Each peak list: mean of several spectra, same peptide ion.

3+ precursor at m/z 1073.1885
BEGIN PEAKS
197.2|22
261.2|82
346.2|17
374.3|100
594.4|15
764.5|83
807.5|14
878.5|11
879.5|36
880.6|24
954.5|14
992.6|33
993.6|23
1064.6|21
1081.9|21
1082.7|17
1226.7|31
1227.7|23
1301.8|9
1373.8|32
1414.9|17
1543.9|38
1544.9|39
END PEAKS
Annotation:
m/z 261.2: b2
m/z 346.2: a3
m/z 374.3: b3
m/z 594.4: y5
m/z 764.5: y7
m/z 879.5: y8
m/z 880.6: y8 isotope
m/z 992.6: y9
m/z 993.6: y9 isotope
m/z 1226.7: y11
m/z 1373.8: y12
m/z 1543.9: y14
m/z 1544.9: y14 isotope
Likeliest peptide: M(ox)LISYVDSLPTGDEHGLFYALDLGGTNFR (90%)
Monoisotopic mass: 3216.5438 Da
Explained intensity: 77%
Residues whose order the peaks leave open: M1-L2, S4-H15, G16-L17, Y19-A20, L23-G24, G25-R29

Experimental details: Sample source (organism): Zea mays. MS/MS fragmentation: HCD. Fragment m/z values are accurate only to about 0.5.